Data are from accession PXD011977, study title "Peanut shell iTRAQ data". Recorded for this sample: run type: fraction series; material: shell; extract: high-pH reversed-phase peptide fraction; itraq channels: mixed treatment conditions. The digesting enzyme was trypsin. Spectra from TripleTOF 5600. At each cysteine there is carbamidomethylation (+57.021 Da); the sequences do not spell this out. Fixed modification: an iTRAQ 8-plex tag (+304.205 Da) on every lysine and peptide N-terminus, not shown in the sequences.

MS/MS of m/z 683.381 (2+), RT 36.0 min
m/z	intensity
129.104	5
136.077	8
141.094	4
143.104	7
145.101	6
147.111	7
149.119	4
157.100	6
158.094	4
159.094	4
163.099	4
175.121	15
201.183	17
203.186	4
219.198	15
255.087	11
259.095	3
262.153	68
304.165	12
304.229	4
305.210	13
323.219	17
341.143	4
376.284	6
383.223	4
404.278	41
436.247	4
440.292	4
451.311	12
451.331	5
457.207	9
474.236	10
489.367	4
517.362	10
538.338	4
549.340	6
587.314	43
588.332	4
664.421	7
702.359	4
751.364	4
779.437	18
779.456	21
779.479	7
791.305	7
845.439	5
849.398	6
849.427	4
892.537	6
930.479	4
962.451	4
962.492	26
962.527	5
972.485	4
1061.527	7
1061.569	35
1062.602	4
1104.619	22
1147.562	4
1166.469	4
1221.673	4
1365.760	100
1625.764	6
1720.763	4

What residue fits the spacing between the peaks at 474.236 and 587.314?
The residue mass of leucine or isoleucine (L/I) is 113.084, which matches the gap of 113.078.

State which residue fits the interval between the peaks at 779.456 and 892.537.
They sit 113.081 apart, and that matches leucine or isoleucine (L/I) (residue mass 113.084).

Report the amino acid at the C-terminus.
Arginine, i.e. R.

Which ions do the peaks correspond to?
175.121: y1 +R
262.153: y2 +S
474.236: y4 +PN(deam)
587.314: y5 +I
849.398: y7 +FD
962.492: y8 +L
404.278: b1 +V
517.362: b2 +L
664.421: b3 +F
779.456: b4 +D
892.537: b5 +I
1104.619: b7 +PN(deam)
158.094: y1-NH3
457.207: y4-NH3
376.284: a1
489.367: a2
1365.760: prec
305.210: intact tag

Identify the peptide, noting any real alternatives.
VLFDIPN(deam)SR
Match confidence: firm, 99%

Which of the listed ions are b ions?
b1, b2, b3, b4, b5 and b7.

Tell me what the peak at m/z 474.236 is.
m/z 474.236 is assigned as y4, that is, the last 4 residues (PNSR), charge 1+.